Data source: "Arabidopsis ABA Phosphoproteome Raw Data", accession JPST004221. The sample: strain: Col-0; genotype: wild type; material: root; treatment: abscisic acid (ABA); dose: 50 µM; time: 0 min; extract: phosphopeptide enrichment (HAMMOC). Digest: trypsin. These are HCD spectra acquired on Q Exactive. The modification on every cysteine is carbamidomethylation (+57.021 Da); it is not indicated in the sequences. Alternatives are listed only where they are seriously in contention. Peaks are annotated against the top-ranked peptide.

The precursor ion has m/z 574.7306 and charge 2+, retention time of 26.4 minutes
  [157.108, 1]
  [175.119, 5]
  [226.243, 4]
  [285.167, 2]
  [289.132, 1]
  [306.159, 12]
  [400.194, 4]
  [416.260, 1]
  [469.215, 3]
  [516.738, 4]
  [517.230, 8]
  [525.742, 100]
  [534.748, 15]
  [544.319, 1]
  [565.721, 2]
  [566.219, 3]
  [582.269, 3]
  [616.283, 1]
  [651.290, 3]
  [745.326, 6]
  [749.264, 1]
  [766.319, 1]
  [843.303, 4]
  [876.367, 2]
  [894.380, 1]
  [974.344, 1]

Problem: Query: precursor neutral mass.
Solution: A neutral mass of 1147.447 Da follows from (m/z − 1.00728) × 2.

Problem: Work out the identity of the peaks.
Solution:
ion	m/z
y1	175.119
y2	306.159
y4	582.269
y5	749.264
b2	285.167
b3	400.194
b6	843.303
b7	974.344
y1-H2O	157.108
y2-NH3	289.132
y5-H3PO4	651.290
y6-H3PO4	766.319
y7-H3PO4	894.380
b4-H3PO4	469.215
b5-H3PO4	616.283
b6-H3PO4	745.326
b7-H3PO4	876.367
parent-H3PO4++	525.742
parent-H2O++	565.721
parent-NH3++	566.219

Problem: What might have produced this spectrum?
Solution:
* RQDS(ph)FEMR [99%]

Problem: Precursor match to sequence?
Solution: Theory gives m/z 574.7314; the error is then -1.3 ppm.

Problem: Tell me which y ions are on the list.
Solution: y1, y2, y4 and y5.